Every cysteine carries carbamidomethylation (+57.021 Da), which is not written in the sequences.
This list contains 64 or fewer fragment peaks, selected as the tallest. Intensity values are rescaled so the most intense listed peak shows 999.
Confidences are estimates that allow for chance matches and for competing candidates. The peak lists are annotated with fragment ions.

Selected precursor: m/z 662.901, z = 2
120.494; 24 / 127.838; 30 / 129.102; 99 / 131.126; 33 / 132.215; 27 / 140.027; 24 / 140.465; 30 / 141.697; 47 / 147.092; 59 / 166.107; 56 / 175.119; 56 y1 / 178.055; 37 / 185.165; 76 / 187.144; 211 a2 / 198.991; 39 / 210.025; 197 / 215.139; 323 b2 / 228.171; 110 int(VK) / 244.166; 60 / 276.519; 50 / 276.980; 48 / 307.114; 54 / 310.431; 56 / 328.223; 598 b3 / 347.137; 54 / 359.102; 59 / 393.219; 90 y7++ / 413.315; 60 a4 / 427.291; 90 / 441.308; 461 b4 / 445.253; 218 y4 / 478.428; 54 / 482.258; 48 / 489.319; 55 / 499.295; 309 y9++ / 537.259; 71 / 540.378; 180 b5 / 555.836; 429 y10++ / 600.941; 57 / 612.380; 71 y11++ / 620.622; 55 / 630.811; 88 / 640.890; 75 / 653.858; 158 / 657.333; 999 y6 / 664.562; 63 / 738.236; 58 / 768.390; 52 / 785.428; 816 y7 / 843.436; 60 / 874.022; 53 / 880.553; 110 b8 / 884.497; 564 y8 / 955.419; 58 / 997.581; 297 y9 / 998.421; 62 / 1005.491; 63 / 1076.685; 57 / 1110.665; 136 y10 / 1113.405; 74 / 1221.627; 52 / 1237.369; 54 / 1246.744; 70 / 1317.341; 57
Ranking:
1. TLLLVKPDGVNR, 99%
Molecular formula: C59H105N17O17 | Calculated monoisotopic mass: 1323.7874 Da | Measured neutral mass: 1323.787 Da

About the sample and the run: Sampled organism(s): Dehalococcoides mccartyi CBDB1. The digest was prepared with trypsin.